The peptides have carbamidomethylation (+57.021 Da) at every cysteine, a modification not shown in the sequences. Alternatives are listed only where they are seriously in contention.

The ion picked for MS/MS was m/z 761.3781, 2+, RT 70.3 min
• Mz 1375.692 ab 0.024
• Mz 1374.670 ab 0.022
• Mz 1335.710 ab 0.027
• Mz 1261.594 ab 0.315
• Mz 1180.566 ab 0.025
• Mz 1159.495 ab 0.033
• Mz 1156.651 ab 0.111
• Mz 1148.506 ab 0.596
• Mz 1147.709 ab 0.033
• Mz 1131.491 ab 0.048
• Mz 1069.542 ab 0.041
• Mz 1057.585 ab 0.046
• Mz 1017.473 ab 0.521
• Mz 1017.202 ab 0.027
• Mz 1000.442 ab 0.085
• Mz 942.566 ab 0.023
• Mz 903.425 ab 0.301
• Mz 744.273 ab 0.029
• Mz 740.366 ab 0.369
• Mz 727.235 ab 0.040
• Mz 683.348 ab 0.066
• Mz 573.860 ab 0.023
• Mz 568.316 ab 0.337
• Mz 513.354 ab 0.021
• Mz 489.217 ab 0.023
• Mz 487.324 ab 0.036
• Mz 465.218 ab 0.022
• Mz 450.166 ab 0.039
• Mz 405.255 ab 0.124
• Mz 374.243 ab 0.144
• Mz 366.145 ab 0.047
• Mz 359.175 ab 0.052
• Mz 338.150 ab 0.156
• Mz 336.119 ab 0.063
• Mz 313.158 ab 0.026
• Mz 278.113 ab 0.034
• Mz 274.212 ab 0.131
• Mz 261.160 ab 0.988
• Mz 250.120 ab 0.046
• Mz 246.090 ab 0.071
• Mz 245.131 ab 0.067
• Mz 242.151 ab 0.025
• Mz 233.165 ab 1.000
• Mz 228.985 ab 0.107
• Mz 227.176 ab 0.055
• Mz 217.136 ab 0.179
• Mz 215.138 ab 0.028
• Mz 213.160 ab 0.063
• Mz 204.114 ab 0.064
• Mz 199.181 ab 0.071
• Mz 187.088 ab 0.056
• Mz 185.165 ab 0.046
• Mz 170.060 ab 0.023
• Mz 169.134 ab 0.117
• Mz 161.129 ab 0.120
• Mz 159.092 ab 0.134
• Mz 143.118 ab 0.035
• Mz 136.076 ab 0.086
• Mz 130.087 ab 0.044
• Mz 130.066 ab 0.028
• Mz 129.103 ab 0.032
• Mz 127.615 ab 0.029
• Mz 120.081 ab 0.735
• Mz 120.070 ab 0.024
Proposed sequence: none found
Measured neutral mass: 1520.742 Da

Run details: Peptides were produced with trypsin as the protease. Mass spectrometer: Orbitrap Exploris 480. Fragmentation method: HCD.